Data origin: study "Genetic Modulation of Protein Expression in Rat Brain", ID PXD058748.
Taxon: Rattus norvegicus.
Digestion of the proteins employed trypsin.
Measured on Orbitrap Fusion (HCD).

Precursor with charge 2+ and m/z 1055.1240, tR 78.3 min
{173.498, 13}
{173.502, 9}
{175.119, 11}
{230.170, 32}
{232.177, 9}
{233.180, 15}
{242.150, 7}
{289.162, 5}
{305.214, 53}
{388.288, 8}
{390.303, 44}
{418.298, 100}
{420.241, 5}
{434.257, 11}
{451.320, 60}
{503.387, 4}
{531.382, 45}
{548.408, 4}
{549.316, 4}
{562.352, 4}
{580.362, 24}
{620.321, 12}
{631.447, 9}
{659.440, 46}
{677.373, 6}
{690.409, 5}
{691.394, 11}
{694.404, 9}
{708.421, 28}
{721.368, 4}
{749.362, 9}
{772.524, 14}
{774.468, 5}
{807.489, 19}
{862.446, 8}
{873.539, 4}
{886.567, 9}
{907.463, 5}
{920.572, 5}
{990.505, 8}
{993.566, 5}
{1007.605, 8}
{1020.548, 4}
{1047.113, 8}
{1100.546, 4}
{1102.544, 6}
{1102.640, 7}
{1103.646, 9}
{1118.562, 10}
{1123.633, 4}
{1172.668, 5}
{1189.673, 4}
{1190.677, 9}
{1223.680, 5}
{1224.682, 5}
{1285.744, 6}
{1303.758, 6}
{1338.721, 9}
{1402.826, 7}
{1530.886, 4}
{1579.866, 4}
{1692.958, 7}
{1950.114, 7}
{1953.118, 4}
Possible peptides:
* [+304.2071]-IIQINTDSLVQEK[+304.2071] (99%)
PTMs: a TMTpro tag on the N-terminus and a TMTpro tag on K13 | Chemical formula: C81[13C]14H163N19[15N]4O29 | Calculated mass: 2108.2338 Da | Error: -0.2 ppm | Backbone bonds with an ion: 11 of 12 | Source protein: Dedicator of cytokinesis 11 (Dock11, A0A0G2JV16) | Taxon: Rattus norvegicus | Observed mass: 2108.233 Da | Residues whose order the peaks leave open: T6-D7
Interpreted peaks:
242.150: int. IQ
305.214: intact tag
390.303: a1
418.298: b1
451.320: y1
503.387: a2
531.382: b2
562.352: y2-H2O
580.362: y2
631.447: a3
659.440: b3
690.409: y3-H2O
691.394: y3-NH3
708.421: y3
772.524: b4
807.489: y4
886.567: b5
920.572: y5
1007.605: y6
1102.640: b7
1103.646: b7 M+1
1189.673: b8
1223.680: y8
1224.682: y8 M+1